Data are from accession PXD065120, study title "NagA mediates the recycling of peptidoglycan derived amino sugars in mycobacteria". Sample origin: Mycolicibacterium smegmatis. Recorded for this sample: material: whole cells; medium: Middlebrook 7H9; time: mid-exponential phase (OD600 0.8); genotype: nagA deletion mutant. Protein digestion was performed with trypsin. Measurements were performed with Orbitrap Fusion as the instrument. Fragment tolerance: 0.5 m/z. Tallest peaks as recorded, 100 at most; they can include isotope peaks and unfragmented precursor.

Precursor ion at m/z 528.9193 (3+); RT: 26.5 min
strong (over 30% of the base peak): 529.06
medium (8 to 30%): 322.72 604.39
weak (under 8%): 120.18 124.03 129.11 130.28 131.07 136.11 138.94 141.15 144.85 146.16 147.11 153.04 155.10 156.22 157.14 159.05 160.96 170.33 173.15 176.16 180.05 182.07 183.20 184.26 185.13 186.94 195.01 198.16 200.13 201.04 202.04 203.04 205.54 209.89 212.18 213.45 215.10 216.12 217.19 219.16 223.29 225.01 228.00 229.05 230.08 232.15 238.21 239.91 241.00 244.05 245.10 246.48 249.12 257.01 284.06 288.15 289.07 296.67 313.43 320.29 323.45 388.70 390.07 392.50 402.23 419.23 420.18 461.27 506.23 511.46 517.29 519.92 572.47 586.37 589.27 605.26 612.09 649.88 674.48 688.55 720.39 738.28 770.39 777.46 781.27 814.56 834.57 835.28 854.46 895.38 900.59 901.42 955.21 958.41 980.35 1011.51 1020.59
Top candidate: RYVSVDGGM[+15.9949]SDNIR
Confidence in the match: very strong
Modifications: oxidation on M9 | Monoisotopic mass: 1583.7362 Da | Mass error: -0.1 ppm | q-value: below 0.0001 | Protein match: Diaminopimelate decarboxylase (lysA, Q9X5M1) | Location: 356-369 | Order not shown by the fragments: R1-Y2, G8-M9, I13-R14
Matched peaks: 288.15 (y2), 402.23 (y3), 517.29 (y4), 604.39 (y5), 980.35 (y9), 320.29 (b2), 419.23 (b3), 506.23 (b4), 720.39 (b6), 777.46 (b7), 129.11 (a1), 136.11 (imm(Y))